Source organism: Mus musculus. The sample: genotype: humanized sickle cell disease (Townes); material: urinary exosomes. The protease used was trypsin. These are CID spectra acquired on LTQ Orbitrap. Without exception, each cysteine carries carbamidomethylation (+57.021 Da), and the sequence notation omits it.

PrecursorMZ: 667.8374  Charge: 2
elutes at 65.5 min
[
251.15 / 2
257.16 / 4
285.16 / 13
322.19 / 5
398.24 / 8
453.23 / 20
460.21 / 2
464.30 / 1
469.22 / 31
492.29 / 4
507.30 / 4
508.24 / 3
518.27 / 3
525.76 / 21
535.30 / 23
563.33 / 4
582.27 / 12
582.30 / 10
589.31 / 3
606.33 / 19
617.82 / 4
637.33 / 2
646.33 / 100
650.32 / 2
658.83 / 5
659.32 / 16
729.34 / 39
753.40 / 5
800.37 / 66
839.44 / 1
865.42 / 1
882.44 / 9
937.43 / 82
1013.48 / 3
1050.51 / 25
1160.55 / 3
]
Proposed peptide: (+43.01)-GAILHAFEMFR (80%)
Annotation: {"y(7)": 937.43, "y(6)": 800.37, "y(5)": 729.34, "y(7)^2+": 469.22, "y(8)": 1050.51, "b(5)": 535.30, "y(8)^2+": 525.76, "y(3)": 453.23, "b(6)": 606.33, "precursor-NH3^2+": 659.32, "b(3)": 285.16, "y(4)": 582.27, "y(9)^2+": 582.30, "b(8)": 882.44, "b(4)": 398.24, "b(7)": 753.40, "y(2)": 322.19, "precursor-H2O^2+": 658.83, "y(10)^2+": 617.82, "a(3)": 257.16, "a(5)": 507.30, "b(9)": 1013.48, "b(10)": 1160.55, "LH internal": 251.15, "y(7)-H2O^2+": 460.21}